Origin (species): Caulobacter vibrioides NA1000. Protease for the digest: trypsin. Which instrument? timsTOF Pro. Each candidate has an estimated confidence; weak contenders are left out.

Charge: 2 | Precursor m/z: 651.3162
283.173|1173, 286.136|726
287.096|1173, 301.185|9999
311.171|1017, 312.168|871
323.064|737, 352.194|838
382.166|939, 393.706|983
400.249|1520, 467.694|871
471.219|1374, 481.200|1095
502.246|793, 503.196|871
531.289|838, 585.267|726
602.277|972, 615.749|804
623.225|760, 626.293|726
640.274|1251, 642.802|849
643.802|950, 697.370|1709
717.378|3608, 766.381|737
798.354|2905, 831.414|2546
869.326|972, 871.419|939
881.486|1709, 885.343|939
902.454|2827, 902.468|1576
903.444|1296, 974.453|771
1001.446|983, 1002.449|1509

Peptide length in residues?
Number of residues: 12.

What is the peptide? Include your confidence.
#1 NGDLANWMVPGK	near certain, 99%

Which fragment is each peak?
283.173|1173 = y3-H2O, 286.136|726 = int GDL
287.096|1173 = b3, 301.185|9999 = y3
311.171|1017 = unassigned, 312.168|871 = unassigned
323.064|737 = unassigned, 352.194|838 = unassigned
382.166|939 = b4-H2O, 393.706|983 = unassigned
400.249|1520 = y4, 467.694|871 = unassigned
471.219|1374 = b5, 481.200|1095 = unassigned
502.246|793 = unassigned, 503.196|871 = unassigned
531.289|838 = y5, 585.267|726 = b6
602.277|972 = unassigned, 615.749|804 = unassigned
623.225|760 = unassigned, 626.293|726 = unassigned
640.274|1251 = unassigned, 642.802|849 = parent-NH3++
643.802|950 = unassigned, 697.370|1709 = unassigned
717.378|3608 = y6, 766.381|737 = unassigned
798.354|2905 = unassigned, 831.414|2546 = y7
869.326|972 = unassigned, 871.419|939 = unassigned
881.486|1709 = unassigned, 885.343|939 = b8-NH3
902.454|2827 = y8, 902.468|1576 = unassigned
903.444|1296 = unassigned, 974.453|771 = unassigned
1001.446|983 = b9, 1002.449|1509 = unassigned